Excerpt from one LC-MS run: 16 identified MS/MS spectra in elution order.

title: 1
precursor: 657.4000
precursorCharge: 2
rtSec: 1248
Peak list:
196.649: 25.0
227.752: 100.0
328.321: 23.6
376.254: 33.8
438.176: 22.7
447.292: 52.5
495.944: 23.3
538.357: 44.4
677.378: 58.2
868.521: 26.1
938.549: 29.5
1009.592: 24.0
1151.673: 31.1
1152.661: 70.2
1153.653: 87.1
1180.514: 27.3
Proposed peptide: [TMTpro]-AATEVSK[TMTpro]
Reliability: 95%
Fragment matches:
  677.378 b4
  447.292 b2
  538.357 y2
  376.254 b1
  938.549 y6

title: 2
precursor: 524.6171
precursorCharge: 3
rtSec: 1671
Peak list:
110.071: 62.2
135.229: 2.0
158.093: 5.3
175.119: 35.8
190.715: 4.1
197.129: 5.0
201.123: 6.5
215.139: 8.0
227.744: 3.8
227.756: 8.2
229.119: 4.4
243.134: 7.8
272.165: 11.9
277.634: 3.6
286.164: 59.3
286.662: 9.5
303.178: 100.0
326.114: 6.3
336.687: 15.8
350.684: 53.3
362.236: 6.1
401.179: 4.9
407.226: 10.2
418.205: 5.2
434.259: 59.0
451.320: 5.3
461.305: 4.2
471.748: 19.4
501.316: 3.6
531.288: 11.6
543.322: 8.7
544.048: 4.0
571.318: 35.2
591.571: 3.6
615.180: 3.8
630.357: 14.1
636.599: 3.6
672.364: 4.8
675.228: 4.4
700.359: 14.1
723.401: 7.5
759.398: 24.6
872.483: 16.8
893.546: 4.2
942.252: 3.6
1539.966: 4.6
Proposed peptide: [TMTpro]-EHEIEVIDQR
Reliability: 99%
Fragment matches:
  303.178 y2
  110.071 imm(H)
  286.164 b2++
  434.259 b1
  350.684 b3++
  175.119 y1
  571.318 b2
  759.398 y6
  471.748 b5++
  872.483 y7
  630.357 y5
  700.359 b3
  531.288 y4
  407.226 b4++
  543.322 a2
  215.139 internal EI-CO
  243.134 internal EI
  201.123 internal EV-CO
  158.093 y1-NH3
  418.205 y3
  401.179 y3-NH3
  672.364 a3
  229.119 internal EV

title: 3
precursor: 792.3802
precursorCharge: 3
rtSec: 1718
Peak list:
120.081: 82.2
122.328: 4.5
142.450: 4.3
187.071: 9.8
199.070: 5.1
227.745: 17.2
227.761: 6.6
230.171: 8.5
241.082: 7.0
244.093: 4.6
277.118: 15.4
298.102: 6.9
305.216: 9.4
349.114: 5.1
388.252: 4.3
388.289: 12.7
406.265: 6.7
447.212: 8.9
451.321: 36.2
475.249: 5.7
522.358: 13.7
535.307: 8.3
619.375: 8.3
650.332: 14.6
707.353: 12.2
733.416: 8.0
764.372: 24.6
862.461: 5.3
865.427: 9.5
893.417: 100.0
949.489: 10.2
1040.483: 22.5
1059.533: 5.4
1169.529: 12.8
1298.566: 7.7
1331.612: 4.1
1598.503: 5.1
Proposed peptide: [TMTpro]-SEENEEPM[Oxidation]ETDQNAK[TMTpro]
Reliability: 90%
Fragment matches:
  893.417 b5
  451.321 y1
  764.372 b4
  650.332 b3
  522.358 y2
  865.427 a5
  305.216 whole tag
  619.375 y3-NH3
  862.461 y5-NH3

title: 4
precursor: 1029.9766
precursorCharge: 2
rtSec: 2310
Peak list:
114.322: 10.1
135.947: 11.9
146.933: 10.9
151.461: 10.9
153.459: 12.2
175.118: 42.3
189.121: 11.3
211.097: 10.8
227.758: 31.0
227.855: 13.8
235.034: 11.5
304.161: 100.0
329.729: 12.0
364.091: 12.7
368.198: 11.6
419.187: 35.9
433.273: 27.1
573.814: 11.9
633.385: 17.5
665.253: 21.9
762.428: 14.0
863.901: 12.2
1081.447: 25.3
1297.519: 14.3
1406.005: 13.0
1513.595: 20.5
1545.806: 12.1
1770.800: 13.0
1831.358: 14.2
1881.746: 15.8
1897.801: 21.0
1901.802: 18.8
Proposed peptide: [TMTpro]-QLSESESSLEMDDER
Reliability: 99%
Fragment matches:
  304.161 y2
  175.118 y1
  419.187 y3
  433.273 b1
  1081.447 y9
  665.253 y5
  1513.595 y13
  633.385 b3
  1297.519 y11
  762.428 b4

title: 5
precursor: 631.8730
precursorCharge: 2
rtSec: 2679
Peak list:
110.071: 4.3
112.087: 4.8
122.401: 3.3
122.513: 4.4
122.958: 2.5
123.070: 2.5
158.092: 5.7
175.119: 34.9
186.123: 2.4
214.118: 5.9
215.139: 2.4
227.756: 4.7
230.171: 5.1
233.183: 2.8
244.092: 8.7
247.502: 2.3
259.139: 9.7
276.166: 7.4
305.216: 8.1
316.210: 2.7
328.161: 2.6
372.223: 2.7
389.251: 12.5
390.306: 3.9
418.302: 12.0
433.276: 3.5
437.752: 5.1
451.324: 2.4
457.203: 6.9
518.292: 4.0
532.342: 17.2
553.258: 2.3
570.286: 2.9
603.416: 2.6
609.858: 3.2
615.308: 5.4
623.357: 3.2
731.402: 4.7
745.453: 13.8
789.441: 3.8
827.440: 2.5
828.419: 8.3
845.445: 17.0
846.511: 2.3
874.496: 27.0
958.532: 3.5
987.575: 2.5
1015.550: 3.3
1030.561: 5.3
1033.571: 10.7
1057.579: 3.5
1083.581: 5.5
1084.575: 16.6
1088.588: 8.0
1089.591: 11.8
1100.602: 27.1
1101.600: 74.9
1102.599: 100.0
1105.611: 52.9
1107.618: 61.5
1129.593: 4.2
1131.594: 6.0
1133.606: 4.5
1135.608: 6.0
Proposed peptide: [TMTpro]-INVNEITR
Reliability: 99%
Fragment matches:
  175.119 y1
  874.496 b5
  532.342 b2
  845.445 y7
  745.453 b4
  389.251 y3
  418.302 b1
  259.139 y2-NH3
  828.419 y7-NH3
  305.216 whole tag
  276.166 y2
  457.203 internal NVNE
  158.092 y1-NH3
  615.308 y5-NH3
  112.087 imm(R-NH3)
  731.402 y6
  518.292 y4
  390.306 a1
  623.357 precursor-NH3++
  372.223 y3-NH3
  603.416 a3
  328.161 internal NVN
  987.575 b6
  827.440 y7-H2O

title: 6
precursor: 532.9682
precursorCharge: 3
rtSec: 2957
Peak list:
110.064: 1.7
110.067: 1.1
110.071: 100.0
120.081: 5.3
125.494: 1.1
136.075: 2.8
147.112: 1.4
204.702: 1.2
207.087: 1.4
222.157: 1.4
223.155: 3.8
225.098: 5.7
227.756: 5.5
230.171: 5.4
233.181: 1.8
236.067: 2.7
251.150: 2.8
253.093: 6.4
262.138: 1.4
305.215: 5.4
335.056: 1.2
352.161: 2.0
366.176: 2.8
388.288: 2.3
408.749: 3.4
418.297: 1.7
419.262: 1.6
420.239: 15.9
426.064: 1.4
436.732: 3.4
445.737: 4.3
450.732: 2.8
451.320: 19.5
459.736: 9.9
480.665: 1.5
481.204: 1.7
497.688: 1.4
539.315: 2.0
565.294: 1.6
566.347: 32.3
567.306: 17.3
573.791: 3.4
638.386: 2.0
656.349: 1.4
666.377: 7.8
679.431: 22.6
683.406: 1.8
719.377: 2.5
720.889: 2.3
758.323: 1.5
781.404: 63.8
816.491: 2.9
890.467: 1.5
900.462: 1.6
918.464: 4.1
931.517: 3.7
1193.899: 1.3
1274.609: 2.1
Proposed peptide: [TMTpro]-DFVDHLDK[TMTpro]
Reliability: 99%
Fragment matches:
  110.071 imm(H)
  781.404 b4
  566.347 y2
  679.431 y3
  451.320 y1
  567.306 b2
  420.239 b1
  459.736 b5++
  666.377 b3
  253.093 internal DH
  225.098 internal DH-CO
  305.215 whole tag
  120.081 imm(F)
  918.464 b5
  223.155 internal HL-CO
  931.517 y5
  408.749 y4++
  573.791 b7++
  816.491 y4
  366.176 internal DHL
  450.732 b5-H2O++
  251.150 internal HL
  638.386 a3
  352.161 internal VDH
  539.315 a2
  481.204 internal DHLD
  890.467 a5

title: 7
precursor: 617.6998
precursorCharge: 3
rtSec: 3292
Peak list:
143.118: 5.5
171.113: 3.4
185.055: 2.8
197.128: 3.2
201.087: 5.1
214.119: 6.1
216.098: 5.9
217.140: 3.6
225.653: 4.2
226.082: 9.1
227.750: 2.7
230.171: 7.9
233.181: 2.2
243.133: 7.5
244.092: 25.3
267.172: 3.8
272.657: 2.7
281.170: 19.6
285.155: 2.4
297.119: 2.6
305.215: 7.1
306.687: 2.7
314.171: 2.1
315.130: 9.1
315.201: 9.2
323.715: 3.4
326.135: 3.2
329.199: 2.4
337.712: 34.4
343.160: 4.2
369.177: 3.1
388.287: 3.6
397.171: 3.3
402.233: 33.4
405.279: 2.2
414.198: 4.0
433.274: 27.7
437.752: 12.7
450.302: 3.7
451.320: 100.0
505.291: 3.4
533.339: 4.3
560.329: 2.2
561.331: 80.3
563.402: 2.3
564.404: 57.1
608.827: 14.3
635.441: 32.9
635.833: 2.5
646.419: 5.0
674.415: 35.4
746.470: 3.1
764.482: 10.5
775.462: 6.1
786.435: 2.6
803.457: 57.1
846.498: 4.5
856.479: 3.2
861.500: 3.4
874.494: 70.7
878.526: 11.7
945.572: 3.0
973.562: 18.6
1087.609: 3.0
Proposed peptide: [TMTpro]-QQLEAVNEAIK[TMTpro]
Reliability: 99%
Fragment matches:
  451.320 y1
  561.331 b2
  874.494 b5
  564.404 y2
  803.457 b4
  674.415 b3
  635.441 y3
  433.274 b1
  244.092 internal NE
  973.562 b6
  878.526 y5
  764.482 y4
  315.130 internal NEA
  226.082 internal NE-H2O
  243.133 internal LE
  305.215 whole tag
  214.119 internal VN
  775.462 a4
  216.098 internal NE-CO
  143.118 internal AV-CO
  201.087 internal EA
  646.419 a3
  846.498 a5
  533.339 a2
  343.160 internal VNE
  414.198 internal EAVN
  171.113 internal AV
  861.500 y5-NH3
  856.479 b5-H2O
  746.470 y4-H2O
  945.572 a6
  1087.609 b7
  297.119 internal NEA-H2O
  786.435 b4-NH3
  285.155 internal AVN
  405.279 a1
  314.171 internal LEA

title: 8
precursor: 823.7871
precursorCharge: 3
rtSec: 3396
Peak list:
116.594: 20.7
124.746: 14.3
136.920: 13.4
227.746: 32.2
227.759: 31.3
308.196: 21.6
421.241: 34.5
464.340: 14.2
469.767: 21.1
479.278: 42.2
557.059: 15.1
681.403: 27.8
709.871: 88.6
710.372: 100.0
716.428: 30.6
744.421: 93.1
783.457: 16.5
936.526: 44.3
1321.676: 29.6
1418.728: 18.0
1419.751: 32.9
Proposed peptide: [TMTpro]-SSPPAPPLPPGSGSPGTPQALPR
Reliability: 90%
Fragment matches:
  710.372 y15++ isotope
  744.421 b5
  709.871 y15++
  936.526 y9
  479.278 b2
  716.428 a5
  1321.676 y14
  681.403 y6
  308.196 internal PPL
  1418.728 y15

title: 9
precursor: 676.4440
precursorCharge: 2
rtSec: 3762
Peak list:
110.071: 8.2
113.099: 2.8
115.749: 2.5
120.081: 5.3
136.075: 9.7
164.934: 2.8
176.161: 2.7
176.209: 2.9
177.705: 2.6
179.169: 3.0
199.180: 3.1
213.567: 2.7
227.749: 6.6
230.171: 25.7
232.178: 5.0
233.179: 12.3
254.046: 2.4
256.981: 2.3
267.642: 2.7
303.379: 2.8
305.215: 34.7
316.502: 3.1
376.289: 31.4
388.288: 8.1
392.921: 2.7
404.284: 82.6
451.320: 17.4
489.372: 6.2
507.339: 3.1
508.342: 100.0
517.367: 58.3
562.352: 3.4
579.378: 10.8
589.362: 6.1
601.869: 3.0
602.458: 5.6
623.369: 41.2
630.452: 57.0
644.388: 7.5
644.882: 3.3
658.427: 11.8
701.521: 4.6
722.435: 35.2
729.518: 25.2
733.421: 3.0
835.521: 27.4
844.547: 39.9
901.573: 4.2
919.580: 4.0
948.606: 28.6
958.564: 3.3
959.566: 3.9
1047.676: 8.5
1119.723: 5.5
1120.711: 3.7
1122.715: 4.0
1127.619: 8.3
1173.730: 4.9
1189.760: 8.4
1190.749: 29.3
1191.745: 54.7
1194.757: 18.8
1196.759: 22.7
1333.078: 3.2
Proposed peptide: [TMTpro]-VLLVDGK[TMTpro]
Reliability: 99%
Fragment matches:
  508.342 y2
  404.284 b1
  517.367 b2
  630.452 b3
  623.369 y3
  844.547 b5
  722.435 y4
  305.215 whole tag
  376.289 a1
  948.606 y6
  835.521 y5
  729.518 b4
  451.320 y1
  489.372 a2
  602.458 a3
  701.521 a4
  901.573 b6

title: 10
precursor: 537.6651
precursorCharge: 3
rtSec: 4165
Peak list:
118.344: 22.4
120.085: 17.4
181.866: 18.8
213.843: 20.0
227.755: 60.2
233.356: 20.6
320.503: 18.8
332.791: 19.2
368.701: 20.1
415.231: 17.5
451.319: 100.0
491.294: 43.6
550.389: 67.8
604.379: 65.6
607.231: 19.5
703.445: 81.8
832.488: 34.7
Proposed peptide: [TMTpro]-WLVETQVK[TMTpro]
Reliability: 99%
Fragment matches:
  451.319 y1
  703.445 b3
  550.389 y2
  604.379 b2
  491.294 b1
  832.488 b4

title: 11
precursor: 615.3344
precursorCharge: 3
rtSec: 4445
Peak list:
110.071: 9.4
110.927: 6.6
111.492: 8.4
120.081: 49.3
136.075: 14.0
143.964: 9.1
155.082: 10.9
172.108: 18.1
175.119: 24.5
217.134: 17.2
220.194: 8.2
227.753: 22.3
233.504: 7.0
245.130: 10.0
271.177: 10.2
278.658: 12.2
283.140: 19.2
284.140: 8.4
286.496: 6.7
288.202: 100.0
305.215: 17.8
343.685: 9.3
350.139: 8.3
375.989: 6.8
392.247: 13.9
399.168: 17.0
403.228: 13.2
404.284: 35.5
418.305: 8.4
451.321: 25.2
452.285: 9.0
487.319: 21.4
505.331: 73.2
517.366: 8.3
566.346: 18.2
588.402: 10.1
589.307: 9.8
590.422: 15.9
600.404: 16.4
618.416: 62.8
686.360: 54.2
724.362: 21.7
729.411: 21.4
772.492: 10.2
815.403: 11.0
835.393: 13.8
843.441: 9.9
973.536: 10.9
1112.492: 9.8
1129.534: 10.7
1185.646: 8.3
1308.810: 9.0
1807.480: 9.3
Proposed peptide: [TMTpro]-VTLPGQEEPWDIR
Reliability: 99%
Fragment matches:
  288.202 y2
  505.331 b2
  618.416 b3
  686.360 y5
  404.284 b1
  175.119 y1
  487.319 b2-H2O
  283.140 internal PGQ
  305.215 whole tag
  399.168 internal PWD
  600.404 b3-H2O
  590.422 a3
  403.228 y3
  815.403 y6
  155.082 internal PG
  1129.534 y9
  271.177 y2-NH3
  772.492 b5
  1112.492 y9-NH3
  589.307 y4
  343.685 y5++
  284.140 internal PW

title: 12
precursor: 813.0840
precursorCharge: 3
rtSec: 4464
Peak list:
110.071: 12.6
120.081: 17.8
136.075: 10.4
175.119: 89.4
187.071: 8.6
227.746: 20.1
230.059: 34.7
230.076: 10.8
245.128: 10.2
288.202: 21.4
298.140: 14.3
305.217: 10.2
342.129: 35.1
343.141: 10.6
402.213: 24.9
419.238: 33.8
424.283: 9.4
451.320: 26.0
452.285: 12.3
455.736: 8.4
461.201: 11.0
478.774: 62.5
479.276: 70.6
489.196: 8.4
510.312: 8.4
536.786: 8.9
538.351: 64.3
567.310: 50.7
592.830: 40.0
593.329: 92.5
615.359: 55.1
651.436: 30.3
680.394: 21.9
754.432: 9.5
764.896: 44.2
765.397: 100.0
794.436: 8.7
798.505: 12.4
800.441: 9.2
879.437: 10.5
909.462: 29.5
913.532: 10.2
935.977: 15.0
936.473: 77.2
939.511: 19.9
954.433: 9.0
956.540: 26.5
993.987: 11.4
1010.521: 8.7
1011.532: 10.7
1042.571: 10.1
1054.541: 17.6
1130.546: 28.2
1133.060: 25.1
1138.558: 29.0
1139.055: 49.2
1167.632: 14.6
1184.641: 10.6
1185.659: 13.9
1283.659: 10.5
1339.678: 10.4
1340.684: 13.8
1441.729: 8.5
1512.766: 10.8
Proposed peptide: [TMTpro]-FDINDATGDLDANRPVPFR
Reliability: 99%
Fragment matches:
  175.119 y1
  479.276 y8++ isotope
  478.774 y8++
  615.359 y5
  567.310 b2
  764.896 y14++
  592.830 y10++
  419.238 y3
  909.462 b5
  1138.558 b8
  956.540 y8
  402.213 y3-NH3
  680.394 b3
  939.511 y8-NH3
  120.081 imm(F)
  1054.541 y9-NH3
  935.977 y17++
  1167.632 y10-NH3
  1340.684 y12-NH3 isotope
  452.285 b1
  230.076 internal ND
  1184.641 y10
  879.437 y16++
  1339.678 y12-NH3
  245.128 internal PF
  754.432 y6-NH3
  424.283 a1
  794.436 b4
  187.071 internal DA

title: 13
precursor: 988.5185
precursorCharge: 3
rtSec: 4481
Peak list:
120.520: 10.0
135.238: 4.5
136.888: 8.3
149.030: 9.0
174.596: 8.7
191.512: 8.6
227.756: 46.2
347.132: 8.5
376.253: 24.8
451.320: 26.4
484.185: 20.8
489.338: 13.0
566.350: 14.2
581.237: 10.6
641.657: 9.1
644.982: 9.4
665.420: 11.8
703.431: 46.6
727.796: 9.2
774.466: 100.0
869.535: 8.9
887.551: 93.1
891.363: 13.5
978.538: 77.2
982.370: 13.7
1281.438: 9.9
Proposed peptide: [TMTpro]-AIVDALPPPC[Carbamidomethyl]ESAC[Carbamidomethyl]TVPTDVDK[TMTpro]
Reliability: 90%
Fragment matches:
  774.466 b5
  887.551 b6
  978.538 y6
  703.431 b4
  451.320 y1
  376.253 b1
  484.185 internal PPC[Carbamidomethyl]E
  566.350 y2
  489.338 b2
  665.420 y3
  581.237 internal PPPC[Carbamidomethyl]E
  869.535 b6-H2O

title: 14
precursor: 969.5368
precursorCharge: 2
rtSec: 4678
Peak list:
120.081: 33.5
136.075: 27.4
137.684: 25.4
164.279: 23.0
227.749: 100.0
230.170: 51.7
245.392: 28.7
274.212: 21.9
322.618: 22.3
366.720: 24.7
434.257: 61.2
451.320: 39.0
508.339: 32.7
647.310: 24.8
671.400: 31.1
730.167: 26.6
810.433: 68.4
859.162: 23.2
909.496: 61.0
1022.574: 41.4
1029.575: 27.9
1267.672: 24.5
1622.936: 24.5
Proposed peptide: [TMTpro]-ETFQVLNMYGK[TMTpro]
Reliability: 99%
Fragment matches:
  810.433 b4
  434.257 b1
  909.496 b5
  1022.574 b6
  451.320 y1
  120.081 imm(F)
  508.339 y2
  671.400 y3
  1029.575 y6
  136.075 imm(Y)
  1267.672 b8

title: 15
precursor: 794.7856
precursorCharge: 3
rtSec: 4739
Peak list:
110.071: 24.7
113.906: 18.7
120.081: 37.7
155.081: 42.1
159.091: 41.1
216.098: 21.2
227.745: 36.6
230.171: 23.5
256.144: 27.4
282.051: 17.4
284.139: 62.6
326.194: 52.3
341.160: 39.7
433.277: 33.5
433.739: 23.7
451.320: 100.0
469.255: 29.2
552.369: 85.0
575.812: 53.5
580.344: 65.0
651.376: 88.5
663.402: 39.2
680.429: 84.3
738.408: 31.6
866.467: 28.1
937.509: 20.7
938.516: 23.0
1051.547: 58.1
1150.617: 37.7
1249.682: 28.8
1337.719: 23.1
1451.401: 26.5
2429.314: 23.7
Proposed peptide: [TMTpro]-QFASQANVVGPWIQTK[TMTpro]
Reliability: 99%
Fragment matches:
  451.320 y1
  651.376 b3
  552.369 y2
  680.429 y3
  580.344 b2
  284.139 internal PW
  1051.547 b7
  155.081 internal GP
  159.091 imm(W)
  341.160 internal GPW
  663.402 y3-NH3
  1150.617 b8
  120.081 imm(F)
  433.277 b1
  738.408 b4
  1249.682 b9
  866.467 b5
  256.144 internal PW-CO
  938.516 b6 isotope
  216.098 internal SQ
  937.509 b6

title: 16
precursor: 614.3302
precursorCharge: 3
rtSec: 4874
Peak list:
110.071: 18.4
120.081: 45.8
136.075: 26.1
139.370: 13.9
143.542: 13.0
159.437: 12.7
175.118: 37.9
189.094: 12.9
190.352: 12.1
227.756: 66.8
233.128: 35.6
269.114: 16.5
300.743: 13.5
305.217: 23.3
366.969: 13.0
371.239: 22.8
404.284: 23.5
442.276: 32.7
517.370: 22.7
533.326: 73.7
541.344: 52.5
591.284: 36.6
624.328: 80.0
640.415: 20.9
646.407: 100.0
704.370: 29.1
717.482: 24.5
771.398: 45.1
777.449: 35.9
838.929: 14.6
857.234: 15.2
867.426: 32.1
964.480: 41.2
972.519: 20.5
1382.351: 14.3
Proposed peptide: [TMTpro]-FGDFVSDEVVAPVR
Reliability: 99%
Fragment matches:
  624.328 b3
  541.344 y5
  120.081 imm(F)
  771.398 b4
  175.118 y1
  442.276 y4
  371.239 y3
  640.415 y6

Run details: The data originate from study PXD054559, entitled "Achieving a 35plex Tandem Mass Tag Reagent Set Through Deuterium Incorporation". The biological material was derived from Homo sapiens. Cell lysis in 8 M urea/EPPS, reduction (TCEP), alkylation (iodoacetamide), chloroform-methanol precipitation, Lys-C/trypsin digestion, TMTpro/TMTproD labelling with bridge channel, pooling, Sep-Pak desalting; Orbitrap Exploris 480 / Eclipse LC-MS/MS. The sample: material: cells. Cleaved with trypsin. Peptides were fragmented with HCD.